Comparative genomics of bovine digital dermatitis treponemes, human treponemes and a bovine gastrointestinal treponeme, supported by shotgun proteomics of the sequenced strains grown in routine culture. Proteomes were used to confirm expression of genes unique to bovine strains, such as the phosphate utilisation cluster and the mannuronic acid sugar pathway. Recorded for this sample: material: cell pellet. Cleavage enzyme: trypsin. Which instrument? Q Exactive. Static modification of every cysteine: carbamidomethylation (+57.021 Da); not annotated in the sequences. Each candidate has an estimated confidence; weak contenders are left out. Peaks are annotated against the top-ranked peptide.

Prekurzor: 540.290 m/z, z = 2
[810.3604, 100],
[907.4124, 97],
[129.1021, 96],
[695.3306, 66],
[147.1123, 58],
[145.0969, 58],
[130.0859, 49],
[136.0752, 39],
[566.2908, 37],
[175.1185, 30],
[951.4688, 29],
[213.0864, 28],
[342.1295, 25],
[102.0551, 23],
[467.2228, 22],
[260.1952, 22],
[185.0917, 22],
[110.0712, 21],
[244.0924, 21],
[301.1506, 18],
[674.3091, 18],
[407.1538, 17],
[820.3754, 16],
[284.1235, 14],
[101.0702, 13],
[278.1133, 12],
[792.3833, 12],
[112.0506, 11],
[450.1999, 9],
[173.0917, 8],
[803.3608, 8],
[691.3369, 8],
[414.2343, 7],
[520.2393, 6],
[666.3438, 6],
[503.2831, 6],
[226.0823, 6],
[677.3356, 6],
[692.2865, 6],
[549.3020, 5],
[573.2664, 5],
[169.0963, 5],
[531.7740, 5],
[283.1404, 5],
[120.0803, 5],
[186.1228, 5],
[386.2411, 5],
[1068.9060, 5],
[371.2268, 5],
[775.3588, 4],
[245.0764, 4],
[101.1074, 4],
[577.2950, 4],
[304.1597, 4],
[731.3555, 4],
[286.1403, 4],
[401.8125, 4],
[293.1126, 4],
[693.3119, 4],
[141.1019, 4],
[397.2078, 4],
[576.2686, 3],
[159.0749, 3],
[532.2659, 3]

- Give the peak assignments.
  * 147.1123 = y(1)
* 260.1952 = y(2)
* 503.2831 = y(4)
* 666.3438 = y(5)
* 951.4688 = y(8)
* 186.1228 = b(2)
* 301.1506 = b(3)
* 414.2343 = b(4)
* 577.2950 = b(5)
* 691.3369 = b(6)
* 820.3754 = b(7)
* 129.1021 = y(1)-H2O
* 130.0859 = y(1)-NH3
* 371.2268 = y(3)-H2O
* 169.0963 = b(2)-NH3
* 283.1404 = b(3)-H2O
* 284.1235 = b(3)-NH3
* 397.2078 = b(4)-NH3
* 674.3091 = b(6)-NH3
* 803.3608 = b(7)-NH3
* 101.1074 = a(1)
* 386.2411 = a(4)
* 549.3020 = a(5)
* 792.3833 = a(7)
* 531.7740 = p-NH3++
* 286.1403 = int(GDI)
* 407.1538 = int(YNE)
* 520.2393 = int(IYNE)
* 102.0551 = imm E
* 136.0752 = imm Y

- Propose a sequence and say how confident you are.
  KGDIYNEIK
Reliability: 99%
Alternative assignments: none
Likely also present: TAPDEVYER, charge 2, m/z 540.25; its peaks: b(2) 173.0917, y(1) 175.1185, y(2) 304.1597, y(3) 467.2228, y(4) 566.2908, y(5) 695.3306, y(6) 810.3604, y(7) 907.4124